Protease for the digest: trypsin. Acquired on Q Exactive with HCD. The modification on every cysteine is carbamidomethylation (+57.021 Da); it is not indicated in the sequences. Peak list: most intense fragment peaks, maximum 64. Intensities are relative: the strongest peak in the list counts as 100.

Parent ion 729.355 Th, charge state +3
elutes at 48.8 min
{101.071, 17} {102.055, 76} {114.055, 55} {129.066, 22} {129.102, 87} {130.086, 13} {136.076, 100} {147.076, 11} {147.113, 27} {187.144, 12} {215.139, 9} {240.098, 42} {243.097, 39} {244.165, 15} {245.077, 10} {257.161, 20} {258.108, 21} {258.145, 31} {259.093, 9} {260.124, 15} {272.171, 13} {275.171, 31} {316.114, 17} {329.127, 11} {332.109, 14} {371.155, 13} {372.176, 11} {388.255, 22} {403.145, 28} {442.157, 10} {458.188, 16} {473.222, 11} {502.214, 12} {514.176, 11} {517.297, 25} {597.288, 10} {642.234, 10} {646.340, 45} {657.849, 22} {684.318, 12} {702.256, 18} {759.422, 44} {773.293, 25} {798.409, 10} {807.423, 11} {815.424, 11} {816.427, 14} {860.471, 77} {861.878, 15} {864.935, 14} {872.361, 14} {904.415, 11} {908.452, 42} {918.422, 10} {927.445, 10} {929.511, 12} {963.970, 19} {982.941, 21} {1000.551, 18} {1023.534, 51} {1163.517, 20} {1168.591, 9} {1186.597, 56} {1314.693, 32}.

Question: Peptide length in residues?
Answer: 18 residues.

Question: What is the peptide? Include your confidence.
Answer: (ac)-AEQSDEAVKYYTLEEIQK
Estimated confidence: 0.99

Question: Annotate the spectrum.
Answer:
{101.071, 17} [imm Q] {102.055, 76} [imm E] {114.055, 55} [b1] {129.066, 22} [none] {129.102, 87} [y1-H2O] {130.086, 13} [y1-NH3] {136.076, 100} [imm Y] {147.076, 11} [none] {147.113, 27} [y1] {187.144, 12} [internal-TL-CO] {215.139, 9} [internal-TL] {240.098, 42} [internal-EQ-H2O] {243.097, 39} [b2] {244.165, 15} [none] {245.077, 10} [internal-DE] {257.161, 20} [y2-H2O] {258.108, 21} [internal-EQ] {258.145, 31} [y2-NH3] {259.093, 9} [internal-EE] {260.124, 15} [none] {272.171, 13} [none] {275.171, 31} [y2] {316.114, 17} [internal-DEA] {329.127, 11} [none] {332.109, 14} [internal-SDE] {371.155, 13} [b3] {372.176, 11} [internal-LEE] {388.255, 22} [y3] {403.145, 28} [internal-SDEA] {442.157, 10} [none] {458.188, 16} [b4] {473.222, 11} [internal-TLEE] {502.214, 12} [none] {514.176, 11} [none] {517.297, 25} [y4] {597.288, 10} [none] {642.234, 10} [none] {646.340, 45} [y5] {657.849, 22} [y10 2+] {684.318, 12} [none] {702.256, 18} [b6] {759.422, 44} [y6] {773.293, 25} [b7] {798.409, 10} [none] {807.423, 11} [y13 2+] {815.424, 11} [none] {816.427, 14} [none] {860.471, 77} [y7] {861.878, 15} [none] {864.935, 14} [y14 2+] {872.361, 14} [b8] {904.415, 11} [none] {908.452, 42} [y15 2+] {918.422, 10} [none] {927.445, 10} [none] {929.511, 12} [none] {963.970, 19} [y16-NH3 2+] {982.941, 21} [none] {1000.551, 18} [none] {1023.534, 51} [y8] {1163.517, 20} [b10] {1168.591, 9} [y9-H2O] {1186.597, 56} [y9] {1314.693, 32} [y10].

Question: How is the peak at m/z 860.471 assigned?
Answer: The m/z 860.471 peak is y7, meaning the last 7 residues (TLEEIQK), charge 1+.